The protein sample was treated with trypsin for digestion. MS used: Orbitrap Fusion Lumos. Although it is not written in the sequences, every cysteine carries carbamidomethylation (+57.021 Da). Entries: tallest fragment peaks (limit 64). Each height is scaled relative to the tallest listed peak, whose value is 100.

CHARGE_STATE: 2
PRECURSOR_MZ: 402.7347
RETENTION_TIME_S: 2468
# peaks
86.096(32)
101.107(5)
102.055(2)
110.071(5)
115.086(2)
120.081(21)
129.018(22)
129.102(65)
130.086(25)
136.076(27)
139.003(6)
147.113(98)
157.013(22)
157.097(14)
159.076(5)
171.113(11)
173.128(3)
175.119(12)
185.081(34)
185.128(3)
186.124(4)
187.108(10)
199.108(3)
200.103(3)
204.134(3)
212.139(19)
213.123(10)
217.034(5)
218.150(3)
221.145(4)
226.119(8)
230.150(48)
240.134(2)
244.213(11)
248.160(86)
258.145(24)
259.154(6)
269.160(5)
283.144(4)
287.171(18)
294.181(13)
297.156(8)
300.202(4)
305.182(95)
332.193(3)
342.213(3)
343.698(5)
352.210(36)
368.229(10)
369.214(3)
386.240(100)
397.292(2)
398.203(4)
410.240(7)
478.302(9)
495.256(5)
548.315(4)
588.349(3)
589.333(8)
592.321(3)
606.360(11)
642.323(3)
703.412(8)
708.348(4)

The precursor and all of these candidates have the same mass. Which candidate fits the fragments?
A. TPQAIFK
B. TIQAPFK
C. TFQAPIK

A, which is TPQAIFK.

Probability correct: 99%
Matched peaks: y1 +K at 147.113, y2 +F at 294.181, y4 +AI at 478.302, y5 +Q at 606.360, y6 +P at 703.412, y6²⁺ at 352.210, b2 +TP at 199.108, b4 +QA at 398.203, y1-H2O at 129.102, y1-NH3 at 130.086, y5-NH3 at 589.333, y6-NH3²⁺ at 343.698, a2 at 171.113, PQA internal at 297.156, PQAI internal at 410.240, L/I immonium at 86.096, K immonium at 101.107, F immonium at 120.081